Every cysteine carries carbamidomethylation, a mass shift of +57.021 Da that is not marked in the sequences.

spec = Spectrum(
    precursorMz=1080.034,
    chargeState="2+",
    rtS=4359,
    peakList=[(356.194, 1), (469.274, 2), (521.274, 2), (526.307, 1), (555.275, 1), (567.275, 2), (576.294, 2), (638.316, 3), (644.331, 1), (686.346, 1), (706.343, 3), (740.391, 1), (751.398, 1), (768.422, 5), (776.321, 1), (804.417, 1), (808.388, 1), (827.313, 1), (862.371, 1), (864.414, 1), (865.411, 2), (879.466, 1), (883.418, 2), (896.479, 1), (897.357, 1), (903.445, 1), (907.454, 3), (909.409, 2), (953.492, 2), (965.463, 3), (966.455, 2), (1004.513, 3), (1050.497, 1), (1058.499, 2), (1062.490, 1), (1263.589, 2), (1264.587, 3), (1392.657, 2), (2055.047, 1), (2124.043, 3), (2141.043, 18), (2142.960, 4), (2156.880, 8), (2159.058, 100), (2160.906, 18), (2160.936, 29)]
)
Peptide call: QNILDALQGNEVGTVM[Oxidation]DPTK (prob. 90%)
PTMs: oxidation on M16
Monoisotopic mass: 2158.0576 Da
Explained intensity: 51%
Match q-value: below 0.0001
Fragment matches: y6 (706.343), y8 (864.414), y12 (1263.589), b3 (356.194), b4 (469.274), b7 (768.422), b8 (896.479), b9 (953.492), b5-NH3 (567.275), b6-NH3 (638.316), b7-NH3 (751.398), b8-NH3 (879.466), p (2159.058), y12 isotope (1264.587)

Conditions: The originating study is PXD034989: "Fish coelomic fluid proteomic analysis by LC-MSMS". Proteins were cut into peptides with trypsin. Instrument of acquisition: timsTOF Pro.